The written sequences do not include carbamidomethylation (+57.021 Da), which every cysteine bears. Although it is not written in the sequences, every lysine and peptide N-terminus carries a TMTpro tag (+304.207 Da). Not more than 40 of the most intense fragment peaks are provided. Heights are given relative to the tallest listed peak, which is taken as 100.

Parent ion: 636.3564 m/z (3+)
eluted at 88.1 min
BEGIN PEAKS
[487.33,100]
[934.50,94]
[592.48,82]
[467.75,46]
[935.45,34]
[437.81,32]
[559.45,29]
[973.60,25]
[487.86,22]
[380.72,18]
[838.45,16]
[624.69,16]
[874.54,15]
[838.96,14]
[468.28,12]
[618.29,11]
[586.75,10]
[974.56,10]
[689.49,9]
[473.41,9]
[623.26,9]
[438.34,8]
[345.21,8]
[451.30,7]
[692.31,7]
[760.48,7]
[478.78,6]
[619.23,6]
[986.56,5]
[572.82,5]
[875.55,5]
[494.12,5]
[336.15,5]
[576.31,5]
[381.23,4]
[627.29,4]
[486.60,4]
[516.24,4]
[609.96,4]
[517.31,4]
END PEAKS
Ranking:
#1 VATLANVPTIEDFGR, probability 99%
PTMs: only the fixed ones
Formula: C79[13C]7H140N20[15N]2O26
Calculated monoisotopic mass: 1906.0485 Da
Precursor error: -0.6 ppm
Explained intensity: 63%
Bond coverage: 9 of 14
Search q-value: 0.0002
Source protein: Extracellular solute-binding protein, family 1 (KY5_7383, A0A291QL28)
Species: Streptomyces formicae
Precursor neutral mass: 1906.047 Da
Order taken from the database: V1-T3, P8-T9, D12-F13, G14-R15
Identified fragments: 345.21: b4^2+, 380.72: b5^2+, 437.81: b6^2+, 467.75: y8^2+, 487.33: b7^2+, 494.12: y4, 576.31: b3, 586.75: b9^2+, 609.96: y11^2+, 623.26: y5, 689.49: b4, 760.48: b5, 838.45: b13^2+, 874.54: b6, 875.55: b6 isotope, 934.50: y8, 935.45: y8 isotope, 973.60: b7, 974.56: b7 isotope

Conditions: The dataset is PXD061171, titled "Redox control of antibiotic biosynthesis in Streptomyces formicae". The sample was prepared from Streptomyces formicae. The sample: material: whole-cell biomass; medium: SFM agar; time: 5 days growth. The proteins had been digested by trypsin. Instrument: Orbitrap Eclipse (fragmentation by CID). Low-resolution MS/MS; allow 0.5 m/z on fragment masses.